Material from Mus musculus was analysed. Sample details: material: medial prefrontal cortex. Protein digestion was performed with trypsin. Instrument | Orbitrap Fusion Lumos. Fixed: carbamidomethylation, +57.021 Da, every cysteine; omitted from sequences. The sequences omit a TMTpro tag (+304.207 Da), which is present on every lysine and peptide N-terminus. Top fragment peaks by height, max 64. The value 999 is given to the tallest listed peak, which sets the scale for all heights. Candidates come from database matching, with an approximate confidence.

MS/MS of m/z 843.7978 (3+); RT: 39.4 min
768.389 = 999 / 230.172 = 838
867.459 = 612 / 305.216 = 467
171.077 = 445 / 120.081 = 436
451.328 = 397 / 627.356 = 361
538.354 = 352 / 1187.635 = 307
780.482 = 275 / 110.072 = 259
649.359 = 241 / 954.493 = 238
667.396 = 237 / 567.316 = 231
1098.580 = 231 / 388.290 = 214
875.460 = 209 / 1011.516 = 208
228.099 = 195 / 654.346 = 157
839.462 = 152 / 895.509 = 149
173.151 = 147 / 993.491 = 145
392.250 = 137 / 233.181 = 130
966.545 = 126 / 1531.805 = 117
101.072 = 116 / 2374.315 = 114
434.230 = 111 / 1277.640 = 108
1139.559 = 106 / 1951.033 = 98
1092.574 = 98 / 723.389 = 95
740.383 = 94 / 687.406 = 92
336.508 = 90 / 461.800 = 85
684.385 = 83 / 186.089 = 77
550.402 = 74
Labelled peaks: {"y1": 451.328, "y2": 538.354, "y3": 667.396, "y4": 780.482, "y5": 895.509, "y6": 966.545, "b1": 392.250, "b3": 649.359, "b6²⁺": 627.356, "b10²⁺": 875.460, "imm. Q": 101.072, "imm. F": 120.081, "intact tag": 305.216}
Leading candidate: SQEGKDFYADLESK
Posterior probability: 0.99
Also possible: -
Modified residues: only the fixed ones
Elemental formula: C94[13C]21H180N20[15N]6O36
Error: +5.4 ppm
Backbone bonds with an ion: 9 of 13
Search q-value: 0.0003
Source protein: Tyrosine-protein phosphatase non-receptor type 23 (Ptpn23, Q6PB44)
Location: 674-687
Observed mass: 2528.372 Da